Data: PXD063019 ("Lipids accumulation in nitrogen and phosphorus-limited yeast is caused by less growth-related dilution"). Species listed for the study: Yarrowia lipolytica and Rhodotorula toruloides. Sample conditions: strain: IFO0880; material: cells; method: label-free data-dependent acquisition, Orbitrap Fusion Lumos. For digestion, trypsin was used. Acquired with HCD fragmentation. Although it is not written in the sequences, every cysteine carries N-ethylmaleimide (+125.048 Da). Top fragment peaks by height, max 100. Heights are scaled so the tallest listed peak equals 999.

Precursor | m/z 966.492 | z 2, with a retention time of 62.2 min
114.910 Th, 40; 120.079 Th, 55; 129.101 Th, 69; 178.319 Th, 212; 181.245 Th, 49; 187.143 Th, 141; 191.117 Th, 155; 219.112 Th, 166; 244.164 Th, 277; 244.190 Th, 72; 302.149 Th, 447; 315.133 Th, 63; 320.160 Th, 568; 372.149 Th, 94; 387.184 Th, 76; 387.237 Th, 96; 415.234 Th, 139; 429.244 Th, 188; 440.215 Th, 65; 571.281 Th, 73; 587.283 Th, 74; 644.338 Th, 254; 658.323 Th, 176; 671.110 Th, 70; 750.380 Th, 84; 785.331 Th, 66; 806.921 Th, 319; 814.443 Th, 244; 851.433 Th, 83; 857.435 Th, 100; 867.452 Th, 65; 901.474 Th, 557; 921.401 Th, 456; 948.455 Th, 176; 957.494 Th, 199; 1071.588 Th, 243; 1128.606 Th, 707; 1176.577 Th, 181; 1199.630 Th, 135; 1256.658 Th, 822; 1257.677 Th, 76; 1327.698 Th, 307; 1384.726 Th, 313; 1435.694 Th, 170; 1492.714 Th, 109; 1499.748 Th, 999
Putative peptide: AFTIN[Deamidated]GAGAGGISGLSQGGAPK
How sure: 99%
Modified residues: deamidation on N5
Chemical formula: C83H134N24O29
Share of listed intensity explained: 76%
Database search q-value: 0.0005
Neutral mass: 1930.969 Da
Order not fixed by the main ion series: A1-F2, G11-I12, G14-L15, S16-Q17, G18-A20, P21-K22
Marked peaks: imm. F = 120.079 | y1-H2O = 129.101 | a2 = 191.117 | b2 = 219.112 | y2 = 244.164 | b3-H2O = 302.149 | b3 = 320.160 | b4-H2O = 415.234 | y5 = 429.244 | b6-H2O = 587.283 | y7 = 644.338 | b7-H2O = 658.323 | y18^2 = 750.380 | y19^2 = 806.921 | y9 = 814.443 | y20^2 = 857.435 | y10 = 901.474 | precursor-H2O^2 = 957.494 | y12 = 1071.588 | y13 = 1128.606 | y14 = 1199.630 | y15 = 1256.658 | y16 = 1327.698 | y17 = 1384.726 | y18 = 1499.748